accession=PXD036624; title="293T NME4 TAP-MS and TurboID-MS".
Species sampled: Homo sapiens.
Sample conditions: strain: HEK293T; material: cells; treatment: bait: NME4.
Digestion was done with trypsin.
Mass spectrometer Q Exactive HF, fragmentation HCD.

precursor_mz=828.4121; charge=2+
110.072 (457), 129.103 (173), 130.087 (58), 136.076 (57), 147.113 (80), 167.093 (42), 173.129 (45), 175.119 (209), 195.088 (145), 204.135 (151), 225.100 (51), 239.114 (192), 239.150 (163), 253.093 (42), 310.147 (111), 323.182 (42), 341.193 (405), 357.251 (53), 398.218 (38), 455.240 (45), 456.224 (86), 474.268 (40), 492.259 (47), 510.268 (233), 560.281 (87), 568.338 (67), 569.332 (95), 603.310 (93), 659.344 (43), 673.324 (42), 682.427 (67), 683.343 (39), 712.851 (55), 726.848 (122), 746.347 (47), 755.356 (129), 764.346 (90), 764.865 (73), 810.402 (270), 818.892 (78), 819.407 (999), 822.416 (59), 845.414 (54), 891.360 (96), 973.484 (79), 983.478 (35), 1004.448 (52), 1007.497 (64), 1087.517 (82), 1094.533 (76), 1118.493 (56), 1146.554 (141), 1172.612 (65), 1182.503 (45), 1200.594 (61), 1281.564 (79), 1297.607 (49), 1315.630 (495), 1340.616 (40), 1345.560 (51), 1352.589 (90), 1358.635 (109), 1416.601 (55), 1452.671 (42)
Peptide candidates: {"[Acetyl]-VRPDYTAQNLDHGK": "moderate, 70%"}
Measured neutral mass: 1654.810 Da
Ions assigned:
110.072 457 immonium H
129.103 173 y1-H2O
130.087 58 y1-NH3
136.076 57 immonium Y
147.113 80 y1
167.093 42 internal HG-CO
173.129 45 n/a
175.119 209 n/a
195.088 145 internal HG
204.135 151 y2
225.100 51 internal DH-CO
239.114 192 n/a
239.150 163 n/a
253.093 42 internal DH
310.147 111 n/a
323.182 42 y3-H2O
341.193 405 y3
357.251 53 n/a
398.218 38 n/a
455.240 45 n/a
456.224 86 y4
474.268 40 n/a
492.259 47 b4-H2O
510.268 233 b4
560.281 87 n/a
568.338 67 n/a
569.332 95 n/a
603.310 93 n/a
659.344 43 n/a
673.324 42 b5
682.427 67 n/a
683.343 39 y6
712.851 55 n/a
726.848 122 b12++
746.347 47 b13-H2O++
755.356 129 b13++
764.346 90 n/a
764.865 73 n/a
810.402 270 n/a
818.892 78 n/a
819.407 999 p-H2O++
822.416 59 n/a
845.414 54 b7
891.360 96 n/a
973.484 79 b8
983.478 35 y9
1004.448 52 n/a
1007.497 64 n/a
1087.517 82 b9
1094.533 76 n/a
1118.493 56 n/a
1146.554 141 y10
1172.612 65 a10
1182.503 45 n/a
1200.594 61 b10
1281.564 79 n/a
1297.607 49 b11-H2O
1315.630 495 b11
1340.616 40 y12-H2O
1345.560 51 n/a
1352.589 90 n/a
1358.635 109 y12
1416.601 55 n/a
1452.671 42 b12